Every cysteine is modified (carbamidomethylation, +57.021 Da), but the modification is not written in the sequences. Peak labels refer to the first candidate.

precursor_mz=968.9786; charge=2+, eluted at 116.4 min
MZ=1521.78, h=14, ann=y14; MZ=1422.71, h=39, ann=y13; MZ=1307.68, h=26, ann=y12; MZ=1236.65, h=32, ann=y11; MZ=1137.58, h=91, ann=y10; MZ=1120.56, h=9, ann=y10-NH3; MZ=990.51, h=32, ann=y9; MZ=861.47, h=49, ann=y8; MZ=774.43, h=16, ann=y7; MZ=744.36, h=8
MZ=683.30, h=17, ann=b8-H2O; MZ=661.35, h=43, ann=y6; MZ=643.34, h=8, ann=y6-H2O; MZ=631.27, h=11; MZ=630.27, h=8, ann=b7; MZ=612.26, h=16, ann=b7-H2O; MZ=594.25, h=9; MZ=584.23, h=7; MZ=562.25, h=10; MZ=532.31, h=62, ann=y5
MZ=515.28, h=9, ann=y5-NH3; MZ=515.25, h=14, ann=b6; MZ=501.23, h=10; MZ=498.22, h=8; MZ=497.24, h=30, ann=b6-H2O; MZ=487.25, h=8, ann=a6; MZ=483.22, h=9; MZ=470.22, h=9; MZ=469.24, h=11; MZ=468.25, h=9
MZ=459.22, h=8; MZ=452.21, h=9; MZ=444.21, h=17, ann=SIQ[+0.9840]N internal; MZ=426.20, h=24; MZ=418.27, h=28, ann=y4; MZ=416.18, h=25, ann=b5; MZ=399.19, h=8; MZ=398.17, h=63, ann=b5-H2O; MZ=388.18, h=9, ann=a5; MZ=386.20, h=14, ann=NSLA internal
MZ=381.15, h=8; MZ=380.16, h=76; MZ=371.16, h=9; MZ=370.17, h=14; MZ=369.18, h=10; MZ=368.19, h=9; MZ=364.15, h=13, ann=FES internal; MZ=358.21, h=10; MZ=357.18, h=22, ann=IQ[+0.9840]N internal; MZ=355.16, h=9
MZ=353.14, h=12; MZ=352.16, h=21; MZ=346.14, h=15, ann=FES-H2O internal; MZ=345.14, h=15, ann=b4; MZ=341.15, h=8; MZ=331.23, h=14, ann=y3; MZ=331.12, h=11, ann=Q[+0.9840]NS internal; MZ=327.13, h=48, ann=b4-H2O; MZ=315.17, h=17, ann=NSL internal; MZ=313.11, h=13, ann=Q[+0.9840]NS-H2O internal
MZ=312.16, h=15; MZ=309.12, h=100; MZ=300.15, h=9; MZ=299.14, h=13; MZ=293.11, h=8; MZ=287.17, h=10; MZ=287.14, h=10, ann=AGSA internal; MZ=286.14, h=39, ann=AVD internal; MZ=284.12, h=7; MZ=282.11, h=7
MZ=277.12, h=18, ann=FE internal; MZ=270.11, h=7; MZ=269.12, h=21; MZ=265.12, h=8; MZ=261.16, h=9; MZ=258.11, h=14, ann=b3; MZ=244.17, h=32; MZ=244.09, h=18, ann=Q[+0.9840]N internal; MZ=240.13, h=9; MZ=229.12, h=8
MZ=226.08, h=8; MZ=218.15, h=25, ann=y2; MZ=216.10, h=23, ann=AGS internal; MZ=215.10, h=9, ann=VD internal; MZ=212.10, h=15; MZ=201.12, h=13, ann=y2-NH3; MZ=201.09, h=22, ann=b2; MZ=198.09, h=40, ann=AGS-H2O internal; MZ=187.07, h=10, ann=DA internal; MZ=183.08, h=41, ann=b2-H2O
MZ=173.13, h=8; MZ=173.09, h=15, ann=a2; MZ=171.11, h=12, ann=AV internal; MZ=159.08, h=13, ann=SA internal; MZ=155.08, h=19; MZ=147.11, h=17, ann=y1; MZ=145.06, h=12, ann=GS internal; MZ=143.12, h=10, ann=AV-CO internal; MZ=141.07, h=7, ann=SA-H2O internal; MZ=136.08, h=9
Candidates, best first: {"EAGSAVDAVFESIQ[+0.9840]NSLAK": "firm"}
Formula: C83H133N21O32 | Monoisotopic mass: 1935.9426 Da | Explained intensity: 65% | Backbone bonds with an ion: 17 of 18 | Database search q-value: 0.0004 | Protein: DNA-binding protein HU (hup, Q99U17) | Position in protein: 20-38 | Species: Staphylococcus aureus | Residues whose order the peaks leave open: E1-A2

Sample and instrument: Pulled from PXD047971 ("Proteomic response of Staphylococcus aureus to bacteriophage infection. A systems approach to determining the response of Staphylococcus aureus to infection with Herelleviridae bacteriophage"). The sample under study is from Staphylococcus aureus. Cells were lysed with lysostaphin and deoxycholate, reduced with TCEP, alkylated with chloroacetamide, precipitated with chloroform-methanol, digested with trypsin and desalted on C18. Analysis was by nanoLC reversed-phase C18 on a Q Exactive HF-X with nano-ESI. Conditions of this sample: strain: SA191REV (sequence type 239); material: cells; medium: LB. Digestion was done with trypsin.